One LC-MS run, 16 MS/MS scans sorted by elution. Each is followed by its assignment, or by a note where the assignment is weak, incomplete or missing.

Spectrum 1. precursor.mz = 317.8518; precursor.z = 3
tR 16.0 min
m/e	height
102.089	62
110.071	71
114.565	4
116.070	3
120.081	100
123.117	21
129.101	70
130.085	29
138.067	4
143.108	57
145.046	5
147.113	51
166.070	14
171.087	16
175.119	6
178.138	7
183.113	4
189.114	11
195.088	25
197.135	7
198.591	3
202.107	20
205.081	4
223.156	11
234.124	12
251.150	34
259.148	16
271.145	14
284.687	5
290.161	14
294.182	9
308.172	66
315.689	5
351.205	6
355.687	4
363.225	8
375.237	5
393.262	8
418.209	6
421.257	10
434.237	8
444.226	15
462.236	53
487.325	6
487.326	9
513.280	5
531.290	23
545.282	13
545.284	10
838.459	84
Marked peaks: 110.071: imm(H) | 120.081: imm(F) | 129.101: y_1-H2O | 130.085: y_1-NH3 | 147.113: y_1 | 195.088: internal-HG | 223.156: a_2 | 251.150: b_2 | 290.161: b_3-H2O | 294.182: y_2 | 308.172: b_3 | 351.205: y_3 | 393.262: a_4 | 421.257: b_4 | 434.237: y_4 | 513.280: y_5-H2O | 531.290: y_5 | 838.459: y_8
Peptide: LHGLPT[Dehydrated]GFK, 0.90
Modifications: dehydration on T6
Explained intensity: 59%

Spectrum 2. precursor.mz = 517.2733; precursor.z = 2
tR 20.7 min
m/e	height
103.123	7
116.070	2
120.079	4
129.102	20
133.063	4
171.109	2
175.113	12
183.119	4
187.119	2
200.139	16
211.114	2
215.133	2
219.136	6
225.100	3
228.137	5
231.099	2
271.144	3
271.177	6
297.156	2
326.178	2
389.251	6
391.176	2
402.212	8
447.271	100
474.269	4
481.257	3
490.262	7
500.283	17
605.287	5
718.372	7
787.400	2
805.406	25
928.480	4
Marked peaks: 200.139: a_2 | 228.137: b_2 | 297.156: b_3-H2O | 490.262: y_4 | 605.287: y_5 | 718.372: y_6 | 787.400: y_7-H2O | 805.406: y_7
Peptide: NLSLDVSER picked at isotope +1, 0.99
Modifications: none
Explained intensity: 23%

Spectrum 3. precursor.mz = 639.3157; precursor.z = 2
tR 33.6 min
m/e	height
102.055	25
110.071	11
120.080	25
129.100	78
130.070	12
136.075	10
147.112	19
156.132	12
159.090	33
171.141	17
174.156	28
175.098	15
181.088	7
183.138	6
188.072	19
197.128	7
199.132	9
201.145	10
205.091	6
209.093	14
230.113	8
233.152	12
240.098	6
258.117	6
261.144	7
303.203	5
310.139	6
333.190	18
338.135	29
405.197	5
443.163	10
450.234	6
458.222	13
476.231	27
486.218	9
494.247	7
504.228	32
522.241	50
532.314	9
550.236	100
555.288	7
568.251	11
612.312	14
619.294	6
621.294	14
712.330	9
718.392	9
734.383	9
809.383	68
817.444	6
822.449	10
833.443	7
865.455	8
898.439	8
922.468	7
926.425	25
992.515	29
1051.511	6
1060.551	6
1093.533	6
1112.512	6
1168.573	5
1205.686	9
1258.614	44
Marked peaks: 102.055: imm(E) | 136.075: imm(Y) | 147.112: y_1 | 159.090: imm(W) | 209.093: b_2-NH3 | 333.190: y_2 | 338.135: b_3-NH3 | 405.197: y_6(2+) | 450.234: b_4-H2O | 712.330: y_5 | 809.383: y_6 | 922.468: y_7 | 926.425: b_8-H2O | 1051.511: y_8 | 1112.512: b_9-H2O
Peptide: QPELPYSEWK picked at isotope +1, 0.99
Modifications: none
Explained intensity: 27%

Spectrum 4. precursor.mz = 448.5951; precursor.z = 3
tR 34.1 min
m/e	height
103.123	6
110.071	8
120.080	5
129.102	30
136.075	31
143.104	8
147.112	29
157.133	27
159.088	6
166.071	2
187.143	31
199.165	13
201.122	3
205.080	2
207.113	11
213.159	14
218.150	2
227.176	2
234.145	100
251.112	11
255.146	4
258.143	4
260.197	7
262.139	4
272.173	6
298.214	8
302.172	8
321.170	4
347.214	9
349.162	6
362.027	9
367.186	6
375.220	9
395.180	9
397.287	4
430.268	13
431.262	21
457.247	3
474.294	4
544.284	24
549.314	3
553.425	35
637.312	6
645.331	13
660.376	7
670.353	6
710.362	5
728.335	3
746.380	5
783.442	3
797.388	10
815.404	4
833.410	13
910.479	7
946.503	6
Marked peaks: 157.133: a_2 | 255.146: y_2-NH3 | 272.173: y_2 | 298.214: b_3 | 397.287: b_4 | 544.284: y_5 | 645.331: y_6 | 746.380: y_7 | 815.404: y_8-H2O | 833.410: y_8 | 946.503: y_9
Peptide: ALIVLSTTGNTPR picked at isotope +1, 0.99
Modifications: none
Explained intensity: 18%

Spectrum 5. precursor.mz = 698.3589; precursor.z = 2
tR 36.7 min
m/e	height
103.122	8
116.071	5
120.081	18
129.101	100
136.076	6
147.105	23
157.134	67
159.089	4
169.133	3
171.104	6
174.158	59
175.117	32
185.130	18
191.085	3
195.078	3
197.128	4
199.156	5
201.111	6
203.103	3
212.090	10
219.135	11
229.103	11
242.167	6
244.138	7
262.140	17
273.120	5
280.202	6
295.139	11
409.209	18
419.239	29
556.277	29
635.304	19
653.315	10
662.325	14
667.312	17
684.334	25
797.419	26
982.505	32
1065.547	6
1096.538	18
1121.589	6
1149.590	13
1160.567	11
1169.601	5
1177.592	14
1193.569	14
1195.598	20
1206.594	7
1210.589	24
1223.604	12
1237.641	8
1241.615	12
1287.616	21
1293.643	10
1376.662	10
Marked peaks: 120.081: imm(F) | 129.101: y_1-H2O | 157.134: a_2 | 185.130: b_2 | 262.140: y_2 | 409.209: y_3 | 556.277: y_4 | 667.312: y_5-NH3 | 684.334: y_5 | 797.419: y_6 | 982.505: y_8 | 1096.538: y_9 | 1193.569: y_10-NH3 | 1210.589: y_10
Peptide: AINNGQIQFFDK picked at isotope +1, 0.99
Modifications: none
Explained intensity: 48%

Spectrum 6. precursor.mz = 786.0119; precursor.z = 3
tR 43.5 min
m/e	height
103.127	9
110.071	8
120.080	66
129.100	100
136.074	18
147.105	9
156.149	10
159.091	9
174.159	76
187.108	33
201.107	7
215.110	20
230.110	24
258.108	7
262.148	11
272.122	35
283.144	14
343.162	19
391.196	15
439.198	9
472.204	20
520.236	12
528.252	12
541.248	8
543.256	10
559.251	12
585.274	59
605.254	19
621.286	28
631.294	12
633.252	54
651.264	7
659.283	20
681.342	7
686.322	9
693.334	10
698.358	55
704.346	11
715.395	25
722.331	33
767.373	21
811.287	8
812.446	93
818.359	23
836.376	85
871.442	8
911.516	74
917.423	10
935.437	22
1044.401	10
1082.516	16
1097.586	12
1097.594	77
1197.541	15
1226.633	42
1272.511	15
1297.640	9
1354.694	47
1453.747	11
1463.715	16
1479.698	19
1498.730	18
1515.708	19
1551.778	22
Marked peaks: 120.080: imm(F) | 136.074: imm(Y) | 262.148: y_2 | 283.144: a_2 | 391.196: y_3 | 439.198: b_3 | 520.236: y_4 | 621.286: y_5 | 722.331: y_6 | 818.359: y_7-H2O | 836.376: y_7 | 917.423: y_8-H2O | 935.437: y_8 | 1044.401: b_8 | 1082.516: y_9 | 1197.541: y_10 | 1272.511: b_10
Peptide: FYQAEM[Oxidation]EELDFVNTTEESR picked at isotope +2, 0.99
Modifications: oxidation on M6
Explained intensity: 25%

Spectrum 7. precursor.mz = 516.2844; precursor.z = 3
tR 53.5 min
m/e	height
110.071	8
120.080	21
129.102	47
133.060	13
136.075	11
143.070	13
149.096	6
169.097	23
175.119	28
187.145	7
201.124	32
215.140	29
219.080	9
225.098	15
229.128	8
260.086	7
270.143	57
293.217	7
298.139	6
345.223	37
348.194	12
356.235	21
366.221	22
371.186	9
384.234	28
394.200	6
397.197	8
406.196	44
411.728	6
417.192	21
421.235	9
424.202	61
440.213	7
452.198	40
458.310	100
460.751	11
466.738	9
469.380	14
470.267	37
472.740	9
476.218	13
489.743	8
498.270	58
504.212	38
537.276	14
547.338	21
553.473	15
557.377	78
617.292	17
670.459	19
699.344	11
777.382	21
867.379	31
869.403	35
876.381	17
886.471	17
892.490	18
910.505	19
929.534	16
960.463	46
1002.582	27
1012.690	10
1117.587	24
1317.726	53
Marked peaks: 175.119: y_1 | 219.080: b_2 | 229.128: y_2-NH3 | 260.086: internal-GSD | 345.223: y_3 | 440.213: b_5-CH4SO | 458.310: y_4 | 476.218: a_5 | 504.212: b_5 | 557.377: y_5 | 617.292: b_6 | 670.459: y_6 | 876.381: b_9 | 929.534: y_9
Peptide: M[Oxidation]AADVLGSDLVLVAR picked at isotope +1, 0.99
Modifications: oxidation on M1
Explained intensity: 27%

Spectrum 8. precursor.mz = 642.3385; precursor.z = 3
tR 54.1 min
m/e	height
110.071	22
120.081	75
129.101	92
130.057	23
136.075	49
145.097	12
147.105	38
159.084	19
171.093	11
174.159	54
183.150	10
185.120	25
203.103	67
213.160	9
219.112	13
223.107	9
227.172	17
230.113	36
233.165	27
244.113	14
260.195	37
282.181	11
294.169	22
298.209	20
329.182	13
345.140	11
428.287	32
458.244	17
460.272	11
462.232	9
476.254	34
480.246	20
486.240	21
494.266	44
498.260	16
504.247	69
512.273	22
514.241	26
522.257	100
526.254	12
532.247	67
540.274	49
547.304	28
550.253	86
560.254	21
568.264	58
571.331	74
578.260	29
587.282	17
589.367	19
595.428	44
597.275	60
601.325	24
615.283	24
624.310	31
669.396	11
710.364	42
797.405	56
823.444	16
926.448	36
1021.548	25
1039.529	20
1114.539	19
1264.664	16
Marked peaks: 129.101: y_1-H2O | 136.075: imm(Y) | 227.172: b_2 | 260.195: y_2 | 298.209: b_3 | 460.272: y_4 | 547.304: y_5 | 710.364: y_6 | 797.405: y_7 | 926.448: y_8 | 1039.529: y_9
Peptide: LLALSQEELESYSAELK picked at isotope +2, 0.99
Modifications: none
Explained intensity: 20%

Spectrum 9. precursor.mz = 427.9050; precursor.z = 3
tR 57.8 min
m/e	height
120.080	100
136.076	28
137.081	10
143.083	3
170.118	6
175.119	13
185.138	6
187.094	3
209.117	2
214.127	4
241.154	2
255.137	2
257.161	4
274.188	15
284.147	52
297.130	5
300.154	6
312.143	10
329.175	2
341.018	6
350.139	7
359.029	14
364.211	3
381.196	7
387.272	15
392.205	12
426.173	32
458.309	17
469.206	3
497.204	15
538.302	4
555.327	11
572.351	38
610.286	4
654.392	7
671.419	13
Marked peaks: 120.080: imm(F) | 136.076: imm(Y) | 175.119: y_1 | 257.161: y_2-NH3 | 274.188: y_2 | 300.154: internal-DAI | 387.272: y_3 | 458.309: y_4 | 469.206: a_4 | 497.204: b_4 | 555.327: y_5-NH3 | 572.351: y_5 | 610.286: b_5 | 654.392: y_6-NH3 | 671.419: y_6
Peptide: FYDAIVNALVR picked at isotope +1, 0.99
Modifications: none
Explained intensity: 60%

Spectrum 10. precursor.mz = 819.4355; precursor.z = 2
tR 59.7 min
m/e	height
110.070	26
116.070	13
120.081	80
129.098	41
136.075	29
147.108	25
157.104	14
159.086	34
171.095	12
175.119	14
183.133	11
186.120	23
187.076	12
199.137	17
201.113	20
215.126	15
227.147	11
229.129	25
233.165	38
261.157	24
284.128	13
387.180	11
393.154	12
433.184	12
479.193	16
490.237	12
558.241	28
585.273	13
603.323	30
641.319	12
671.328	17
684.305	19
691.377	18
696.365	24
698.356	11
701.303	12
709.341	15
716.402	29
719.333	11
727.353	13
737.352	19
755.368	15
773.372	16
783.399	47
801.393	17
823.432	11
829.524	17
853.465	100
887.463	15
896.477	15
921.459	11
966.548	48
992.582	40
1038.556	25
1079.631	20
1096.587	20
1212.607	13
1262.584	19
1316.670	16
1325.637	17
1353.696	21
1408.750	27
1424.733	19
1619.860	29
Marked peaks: 110.070: imm(H) | 175.119: y_1 | 490.237: y_4 | 558.241: b_5 | 603.323: y_5 | 671.328: b_6 | 696.365: y_12-NH3(2+) | 716.402: y_6 | 853.465: y_7 | 966.548: y_8 | 1079.631: y_9 | 1408.750: y_12
Peptide: IDAEELIHLINSNR picked at isotope +1, 0.99
Modifications: none
Explained intensity: 27%

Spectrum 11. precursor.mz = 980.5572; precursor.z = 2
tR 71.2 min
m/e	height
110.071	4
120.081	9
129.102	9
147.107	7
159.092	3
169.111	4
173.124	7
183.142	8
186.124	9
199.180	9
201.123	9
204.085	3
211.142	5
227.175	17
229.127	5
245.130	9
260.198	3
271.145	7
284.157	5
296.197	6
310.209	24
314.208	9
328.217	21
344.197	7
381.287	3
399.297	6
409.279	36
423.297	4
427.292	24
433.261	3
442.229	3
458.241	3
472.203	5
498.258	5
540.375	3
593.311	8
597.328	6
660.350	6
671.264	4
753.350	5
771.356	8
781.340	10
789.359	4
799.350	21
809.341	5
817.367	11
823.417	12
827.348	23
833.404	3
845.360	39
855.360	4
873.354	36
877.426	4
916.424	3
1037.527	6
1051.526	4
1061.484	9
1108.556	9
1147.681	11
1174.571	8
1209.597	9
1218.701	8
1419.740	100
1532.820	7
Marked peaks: 129.102: y_1-H2O | 199.180: a_2 | 201.123: internal-TV | 211.142: internal-IP | 227.175: b_2 | 296.197: internal-ITV-H2O | 310.209: b_3-H2O | 314.208: internal-ITV | 328.217: b_3 | 399.297: a_4 | 409.279: b_4-H2O | 423.297: internal-VIPL | 427.292: b_4 | 498.258: internal-PLTAD | 540.375: b_5 | 597.328: internal-PLTADV | 660.350: y_6 | 823.417: y_7 | 1037.527: y_9 | 1108.556: y_10 | 1209.597: y_11 | 1419.740: y_13 | 1532.820: y_14
Peptide: IITVIPLTADVYADDIVK picked at isotope +1, 0.99
Modifications: none
Explained intensity: 50%

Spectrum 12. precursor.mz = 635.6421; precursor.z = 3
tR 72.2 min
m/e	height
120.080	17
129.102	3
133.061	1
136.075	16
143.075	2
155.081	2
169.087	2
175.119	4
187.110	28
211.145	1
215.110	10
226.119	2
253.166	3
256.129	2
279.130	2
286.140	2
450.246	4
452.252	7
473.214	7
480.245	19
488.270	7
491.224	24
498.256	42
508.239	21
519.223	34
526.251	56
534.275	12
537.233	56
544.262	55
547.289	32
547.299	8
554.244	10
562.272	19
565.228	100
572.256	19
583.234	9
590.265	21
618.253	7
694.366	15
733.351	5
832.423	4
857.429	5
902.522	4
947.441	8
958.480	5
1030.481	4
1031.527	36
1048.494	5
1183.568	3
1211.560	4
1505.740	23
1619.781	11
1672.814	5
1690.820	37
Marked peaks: no assignments
Peptide: not identified

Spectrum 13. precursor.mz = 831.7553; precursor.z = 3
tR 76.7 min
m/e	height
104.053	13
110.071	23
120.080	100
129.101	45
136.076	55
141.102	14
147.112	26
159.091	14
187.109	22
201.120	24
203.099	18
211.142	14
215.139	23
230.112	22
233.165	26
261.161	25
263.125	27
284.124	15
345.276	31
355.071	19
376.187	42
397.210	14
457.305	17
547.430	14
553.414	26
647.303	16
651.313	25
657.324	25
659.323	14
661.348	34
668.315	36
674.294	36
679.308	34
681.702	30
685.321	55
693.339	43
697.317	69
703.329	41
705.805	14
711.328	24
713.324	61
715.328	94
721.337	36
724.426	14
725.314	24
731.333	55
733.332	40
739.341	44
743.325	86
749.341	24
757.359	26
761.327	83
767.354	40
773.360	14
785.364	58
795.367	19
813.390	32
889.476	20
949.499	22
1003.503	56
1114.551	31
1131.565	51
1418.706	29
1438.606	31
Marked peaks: 104.053: imm(M) | 120.080: imm(F) | 129.101: y_1-H2O | 147.112: y_1 | 233.165: a_2 | 261.161: b_2 | 376.187: b_3 | 661.348: y_6 | 889.476: y_8 | 1003.503: y_9 | 1114.551: b_11-NH3 | 1131.565: b_11 | 1418.706: y_13
Peptide: LFDVIGNPAFGMVQNDLTGNIEK picked at isotope +1, 0.90
Modifications: none
Explained intensity: 23%

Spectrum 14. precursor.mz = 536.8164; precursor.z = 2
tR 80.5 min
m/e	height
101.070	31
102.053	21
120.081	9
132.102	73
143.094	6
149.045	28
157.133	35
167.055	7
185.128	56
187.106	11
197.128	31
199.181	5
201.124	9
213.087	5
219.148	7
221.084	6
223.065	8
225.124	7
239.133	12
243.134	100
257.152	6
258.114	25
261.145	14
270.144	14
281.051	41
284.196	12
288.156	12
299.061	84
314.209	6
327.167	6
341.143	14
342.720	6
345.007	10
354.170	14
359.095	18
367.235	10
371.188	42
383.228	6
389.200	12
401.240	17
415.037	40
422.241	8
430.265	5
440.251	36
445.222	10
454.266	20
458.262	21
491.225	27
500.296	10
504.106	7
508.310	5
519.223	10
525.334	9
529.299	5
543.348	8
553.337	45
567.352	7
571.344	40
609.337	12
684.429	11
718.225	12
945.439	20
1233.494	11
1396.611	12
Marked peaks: 101.070: imm(Q) | 132.102: y_1 | 157.133: a_2 | 185.128: b_2 | 187.106: internal-VS | 201.124: internal-SI | 243.134: y_2-H2O | 261.145: y_2 | 270.144: internal-SSI-H2O | 284.196: b_3 | 288.156: internal-SSI | 314.209: internal-SIL | 371.188: y_3-H2O | 389.200: y_3 | 401.240: internal-SSIL | 430.265: a_5 | 440.251: b_5-H2O | 458.262: b_5 | 543.348: a_6 | 553.337: b_6-H2O | 571.344: b_6 | 684.429: b_7
Peptide: IAVSSILQEL, 0.99
Modifications: none
Explained intensity: 50%

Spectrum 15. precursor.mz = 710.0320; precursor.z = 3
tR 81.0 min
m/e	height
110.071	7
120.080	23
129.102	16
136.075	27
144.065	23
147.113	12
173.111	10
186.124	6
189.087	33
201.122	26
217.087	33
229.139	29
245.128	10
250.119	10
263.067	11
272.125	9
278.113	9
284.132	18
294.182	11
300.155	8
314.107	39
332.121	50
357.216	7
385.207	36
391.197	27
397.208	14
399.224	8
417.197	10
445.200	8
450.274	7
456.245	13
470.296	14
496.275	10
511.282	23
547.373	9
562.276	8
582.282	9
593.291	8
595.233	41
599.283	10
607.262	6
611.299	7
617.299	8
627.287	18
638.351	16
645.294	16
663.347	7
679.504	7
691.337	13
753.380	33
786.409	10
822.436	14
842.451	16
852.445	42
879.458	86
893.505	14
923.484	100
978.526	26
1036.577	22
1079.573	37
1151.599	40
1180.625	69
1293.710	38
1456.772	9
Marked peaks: 120.080: imm(F) | 129.102: y_1-H2O | 136.075: imm(Y) | 147.113: y_1 | 189.087: a_2 | 391.197: internal-LNY | 456.245: internal-DILN | 638.351: y_12-H2O(2+) | 691.337: y_6-H2O | 822.436: y_7 | 842.451: y_15(2+) | 879.458: y_8 | 978.526: y_9 | 1079.573: y_10 | 1180.625: y_11 | 1293.710: y_12 | 1456.772: y_13
Peptide: DTDILNYLTTVGLFDDGKK, 0.99
Modifications: none
Explained intensity: 36%

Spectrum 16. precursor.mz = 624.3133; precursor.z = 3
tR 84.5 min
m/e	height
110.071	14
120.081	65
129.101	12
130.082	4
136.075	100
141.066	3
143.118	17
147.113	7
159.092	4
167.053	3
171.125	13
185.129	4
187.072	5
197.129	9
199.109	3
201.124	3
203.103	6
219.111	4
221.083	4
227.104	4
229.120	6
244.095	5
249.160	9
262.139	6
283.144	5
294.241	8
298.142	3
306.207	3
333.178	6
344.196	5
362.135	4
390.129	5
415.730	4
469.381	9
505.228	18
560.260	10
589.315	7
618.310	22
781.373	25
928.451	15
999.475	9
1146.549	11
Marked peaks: 120.081: imm(F) | 129.101: y_1-H2O | 136.075: imm(Y) | 143.118: a_2 | 147.113: y_1 | 187.072: internal-DA | 197.129: internal-PV | 199.109: internal-EP-CO | 201.124: internal-LD-CO | 219.111: internal-FA | 227.104: internal-EP | 229.120: internal-LD | 244.095: internal-GDA | 262.139: y_2 | 333.178: y_3 | 344.196: internal-PVF | 505.228: y_5 | 618.310: y_6 | 781.373: y_7 | 928.451: y_8 | 999.475: y_9 | 1146.549: y_10
Peptide: GLLDEPVFAFYLGDADK picked at isotope +1, 0.99
Modifications: none
Explained intensity: 75%

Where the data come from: The digesting enzyme was trypsin.